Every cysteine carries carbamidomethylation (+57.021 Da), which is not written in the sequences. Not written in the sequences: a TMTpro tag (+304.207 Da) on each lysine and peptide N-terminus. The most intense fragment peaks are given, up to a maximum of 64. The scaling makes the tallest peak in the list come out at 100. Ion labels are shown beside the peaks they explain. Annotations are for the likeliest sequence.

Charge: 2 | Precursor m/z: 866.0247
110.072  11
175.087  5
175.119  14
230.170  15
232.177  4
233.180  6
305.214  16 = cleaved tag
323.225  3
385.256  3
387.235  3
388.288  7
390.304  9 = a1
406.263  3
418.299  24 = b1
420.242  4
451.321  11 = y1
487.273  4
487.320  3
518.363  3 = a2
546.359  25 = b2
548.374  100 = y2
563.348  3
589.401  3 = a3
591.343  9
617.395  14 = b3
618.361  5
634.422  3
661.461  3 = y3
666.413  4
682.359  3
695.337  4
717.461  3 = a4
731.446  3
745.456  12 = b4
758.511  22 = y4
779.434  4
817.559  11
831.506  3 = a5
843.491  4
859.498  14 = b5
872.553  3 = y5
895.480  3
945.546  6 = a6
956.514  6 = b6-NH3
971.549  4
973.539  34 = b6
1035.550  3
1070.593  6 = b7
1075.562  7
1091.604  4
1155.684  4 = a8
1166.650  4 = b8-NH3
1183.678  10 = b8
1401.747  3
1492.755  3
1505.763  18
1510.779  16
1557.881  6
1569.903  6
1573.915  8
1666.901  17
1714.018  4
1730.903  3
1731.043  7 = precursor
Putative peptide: LQAQNNPLPK
Assignment confidence: 0.99
Formula: C65[13C]14H133N17[15N]4O21
Calculated mass: 1730.0336 Da
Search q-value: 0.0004
From protein: Mitochondrial glutathione transporter SLC25A40 (SLC25A40, Q8TBP6)
Location: 43-52
Organism: Homo sapiens
Order not shown by the fragments: none

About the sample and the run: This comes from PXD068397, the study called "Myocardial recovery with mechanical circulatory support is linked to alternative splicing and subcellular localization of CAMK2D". Taxonomy: Homo sapiens. Peptides were produced with trypsin as the protease. Tandem mass spectra were obtained on Q Exactive HF-X. Fragments with a clear isotope pattern were recalculated as singly charged ions.